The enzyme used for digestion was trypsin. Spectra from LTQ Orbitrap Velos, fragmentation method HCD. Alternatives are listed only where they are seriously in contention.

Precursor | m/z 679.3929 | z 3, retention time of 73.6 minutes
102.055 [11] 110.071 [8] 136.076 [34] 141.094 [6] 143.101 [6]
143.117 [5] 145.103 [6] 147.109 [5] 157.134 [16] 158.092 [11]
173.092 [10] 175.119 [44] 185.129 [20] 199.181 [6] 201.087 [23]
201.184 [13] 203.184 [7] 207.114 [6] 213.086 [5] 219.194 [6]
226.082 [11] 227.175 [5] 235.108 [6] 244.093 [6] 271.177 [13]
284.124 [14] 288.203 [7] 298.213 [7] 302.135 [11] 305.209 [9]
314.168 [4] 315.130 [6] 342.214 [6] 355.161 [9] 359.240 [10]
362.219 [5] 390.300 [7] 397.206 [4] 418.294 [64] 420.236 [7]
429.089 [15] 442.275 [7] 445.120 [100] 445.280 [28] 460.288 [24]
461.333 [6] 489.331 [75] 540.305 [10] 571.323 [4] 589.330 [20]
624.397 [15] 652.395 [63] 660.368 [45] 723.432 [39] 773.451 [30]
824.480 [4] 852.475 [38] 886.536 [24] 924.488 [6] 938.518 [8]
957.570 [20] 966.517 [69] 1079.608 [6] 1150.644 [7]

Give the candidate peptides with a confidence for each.
[iTRAQ8plex]-LAYAENIALLAETALR, confident

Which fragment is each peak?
{"175.119": "y1", "288.203": "y2", "359.240": "y3", "460.288": "y4", "589.330": "y5", "660.368": "y6", "773.451": "y7", "886.536": "y8", "957.570": "y9", "540.305": "y15+++", "418.294": "b1", "489.331": "b2", "652.395": "b3", "723.432": "b4", "852.475": "b5", "966.517": "b6", "1079.608": "b7", "1150.644": "b8", "158.092": "y1-NH3", "271.177": "y2-NH3", "342.214": "y3-NH3", "442.275": "y4-H2O", "571.323": "y5-H2O", "390.300": "a1", "461.333": "a2", "624.397": "a3", "824.480": "a5", "938.518": "a6", "157.134": "internal-IA-CO", "173.092": "internal-TA", "185.129": "internal-IA", "199.181": "internal-LL-CO", "201.087": "internal-AE", "207.114": "internal-AY-CO", "226.082": "internal-EN-H2O", "227.175": "internal-LL", "235.108": "internal-AY", "244.093": "internal-EN", "284.124": "internal-AET-H2O", "298.213": "internal-IAL", "302.135": "internal-AET", "314.168": "internal-LAE", "315.130": "internal-AEN", "102.055": "E immonium", "136.076": "Y immonium", "305.209": "whole tag"}